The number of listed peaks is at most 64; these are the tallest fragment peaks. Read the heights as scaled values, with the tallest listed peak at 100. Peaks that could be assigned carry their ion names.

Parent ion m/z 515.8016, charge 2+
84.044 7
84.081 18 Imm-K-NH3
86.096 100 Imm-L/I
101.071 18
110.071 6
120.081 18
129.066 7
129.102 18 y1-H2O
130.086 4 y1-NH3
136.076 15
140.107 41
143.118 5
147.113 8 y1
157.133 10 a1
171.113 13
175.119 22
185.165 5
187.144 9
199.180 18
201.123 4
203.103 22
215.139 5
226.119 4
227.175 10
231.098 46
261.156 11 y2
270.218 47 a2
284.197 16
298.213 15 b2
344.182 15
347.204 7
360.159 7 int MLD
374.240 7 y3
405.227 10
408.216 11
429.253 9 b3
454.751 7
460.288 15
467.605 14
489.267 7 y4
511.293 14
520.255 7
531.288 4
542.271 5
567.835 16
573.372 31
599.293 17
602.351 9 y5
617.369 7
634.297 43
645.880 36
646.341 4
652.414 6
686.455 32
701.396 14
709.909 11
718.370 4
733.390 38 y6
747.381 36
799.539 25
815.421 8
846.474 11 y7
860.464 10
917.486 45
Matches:
#1 K[Propionyl]LMLDLNK (75%)
Precursor neutral mass: 1029.589 Da

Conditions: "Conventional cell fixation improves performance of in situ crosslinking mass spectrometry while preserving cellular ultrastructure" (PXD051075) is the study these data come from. Species listed for the study: Escherichia coli and Homo sapiens. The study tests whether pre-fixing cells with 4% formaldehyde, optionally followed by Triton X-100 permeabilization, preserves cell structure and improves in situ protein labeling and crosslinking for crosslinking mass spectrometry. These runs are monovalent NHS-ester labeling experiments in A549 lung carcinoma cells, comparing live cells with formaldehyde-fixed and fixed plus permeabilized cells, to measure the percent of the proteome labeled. Recorded for this sample: strain: A549; material: cells; treatment: 4% formaldehyde fixation; dose: 1 mM labeling reagent; time: 30 min labeling; medium: Ham's F-12K with 10% FBS. Peptides were generated by digestion with trypsin. Acquisition: HCD on Orbitrap Eclipse.